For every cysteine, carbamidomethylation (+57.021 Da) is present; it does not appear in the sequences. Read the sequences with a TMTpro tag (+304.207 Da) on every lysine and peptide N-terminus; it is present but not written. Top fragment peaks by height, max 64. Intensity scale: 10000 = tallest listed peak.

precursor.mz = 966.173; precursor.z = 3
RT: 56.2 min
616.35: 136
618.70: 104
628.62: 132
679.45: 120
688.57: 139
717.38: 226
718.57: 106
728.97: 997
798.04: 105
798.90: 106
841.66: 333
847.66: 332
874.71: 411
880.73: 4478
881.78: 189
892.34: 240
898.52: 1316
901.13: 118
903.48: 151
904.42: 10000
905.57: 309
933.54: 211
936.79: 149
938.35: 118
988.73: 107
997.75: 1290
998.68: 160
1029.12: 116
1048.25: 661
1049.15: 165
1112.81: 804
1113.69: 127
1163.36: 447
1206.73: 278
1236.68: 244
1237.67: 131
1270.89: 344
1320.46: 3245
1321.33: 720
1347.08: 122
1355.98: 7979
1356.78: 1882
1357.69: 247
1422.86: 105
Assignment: NPLGDDEASATVSKTETSQVAPA
Estimated confidence: good
Mods: only the fixed ones; Calculated monoisotopic mass: 2895.4959 Da; Matched intensity: 45%; Protein's organism: Homo sapiens; Observed mass: 2895.497 Da; Stretches of unproven order: N1-S9, A10-K14, P22-A23
Ion assignments: {"b12-H2O(2+)": 728.97, "y14(2+)": 847.66, "b6-H2O": 898.52, "b14(2+)": 997.75, "b15(2+)": 1048.25, "b16(2+)": 1112.81, "b17(2+)": 1163.36, "b18(2+)": 1206.73, "b19(2+)": 1270.89, "b20(2+)": 1320.46, "b21(2+)": 1355.98}

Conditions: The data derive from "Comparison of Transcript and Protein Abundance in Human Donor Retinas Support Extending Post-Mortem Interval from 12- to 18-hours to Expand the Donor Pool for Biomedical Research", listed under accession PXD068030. Material from Homo sapiens was analysed. Sample details: material: retina (macular punch inferior to fovea); mixed in multiplex: post-mortem interval 12 h and 18 h, 7 donors; fraction: high pH fraction 21% acetonitrile. Proteolysis was carried out with trypsin. Which instrument and fragmentation? Orbitrap Eclipse and CID. MS2 resolution: low (0.5 m/z tolerance).